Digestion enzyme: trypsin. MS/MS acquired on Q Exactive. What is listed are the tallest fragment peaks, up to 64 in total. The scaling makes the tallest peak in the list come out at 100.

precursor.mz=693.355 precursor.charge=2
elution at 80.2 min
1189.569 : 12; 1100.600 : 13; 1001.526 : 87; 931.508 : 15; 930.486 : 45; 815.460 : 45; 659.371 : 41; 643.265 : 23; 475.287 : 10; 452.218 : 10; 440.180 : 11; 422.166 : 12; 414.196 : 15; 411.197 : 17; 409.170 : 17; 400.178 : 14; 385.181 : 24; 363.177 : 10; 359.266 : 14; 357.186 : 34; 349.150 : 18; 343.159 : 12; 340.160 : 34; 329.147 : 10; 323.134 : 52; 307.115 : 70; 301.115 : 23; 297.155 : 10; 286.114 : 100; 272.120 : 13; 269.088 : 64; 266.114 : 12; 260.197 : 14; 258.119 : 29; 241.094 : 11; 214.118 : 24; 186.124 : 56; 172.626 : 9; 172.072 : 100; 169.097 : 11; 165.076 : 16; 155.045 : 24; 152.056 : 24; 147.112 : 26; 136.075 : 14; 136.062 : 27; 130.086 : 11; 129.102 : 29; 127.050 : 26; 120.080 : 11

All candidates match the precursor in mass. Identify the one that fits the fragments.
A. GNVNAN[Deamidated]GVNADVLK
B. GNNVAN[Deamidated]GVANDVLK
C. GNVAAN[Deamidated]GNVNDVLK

B, GNNVAN[Deamidated]GVANDVLK.

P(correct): 0.99
Identified fragments:
ion	m/z
y1	147.112
y2	260.197
y3	359.266
y6	659.371
y8	815.460
y9	930.486
y10	1001.526
y11	1100.600
b2	172.072
b3	286.114
b4	385.181
y1-H2O	129.102
y1-NH3	130.086
b2-NH3	155.045
b3-NH3	269.088
a3	258.119
a4	357.186
internal-NV-CO	186.124
internal-NV	214.118
internal-AND	301.115
internal-NDV	329.147
internal-VAN[Deamidated]G	343.159